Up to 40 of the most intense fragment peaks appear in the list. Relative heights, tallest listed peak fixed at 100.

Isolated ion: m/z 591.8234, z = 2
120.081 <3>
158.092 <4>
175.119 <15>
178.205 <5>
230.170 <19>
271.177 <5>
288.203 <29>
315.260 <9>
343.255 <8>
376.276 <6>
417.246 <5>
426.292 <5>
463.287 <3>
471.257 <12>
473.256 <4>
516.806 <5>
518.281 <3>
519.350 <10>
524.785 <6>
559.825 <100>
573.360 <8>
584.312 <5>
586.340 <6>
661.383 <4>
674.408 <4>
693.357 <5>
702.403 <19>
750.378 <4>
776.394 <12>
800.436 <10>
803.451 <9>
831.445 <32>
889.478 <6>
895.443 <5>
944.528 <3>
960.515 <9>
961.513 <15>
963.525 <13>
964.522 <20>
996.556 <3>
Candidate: [TMT6plex]-LM[Oxidation]FEELR, probability 99%
Mods: a TMT 6/10/11-plex tag on the N-terminus and oxidation on M2
Chemical formula: C50[13C]4H88N11[15N]O15S
Calculated monoisotopic mass: 1181.6317 Da
Precursor mass error: +0.4 ppm
Bond coverage: 5 of 6
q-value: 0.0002
Organism: Mus musculus
Measured neutral mass: 1181.632 Da
Labelled peaks: 559.825 -> parent-CH4SO++; 831.445 -> b5-CH4SO; 288.203 -> y2; 702.403 -> b4-CH4SO; 230.170 -> cleaved tag; 175.119 -> y1; 776.394 -> y6-CH4SO; 315.260 -> a1; 343.255 -> b1; 573.360 -> b3-CH4SO; 417.246 -> y3; 895.443 -> b5; 426.292 -> b2-CH4SO; 271.177 -> y2-NH3; 693.357 -> y5; 158.092 -> y1-NH3; 944.528 -> b6-CH4SO; 120.081 -> F immonium

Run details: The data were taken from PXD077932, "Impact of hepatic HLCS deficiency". This sample is of Mus musculus origin. Sample conditions: run type: fraction series; material: liver; genotype: Hlcs floxed; time: 24 h fasted; tmt mix: eGFP-injected control and iCre-injected Hlcs liver knockout; fraction: 2. Protease used: trypsin. Spectra were recorded on Orbitrap Fusion Lumos using HCD fragmentation.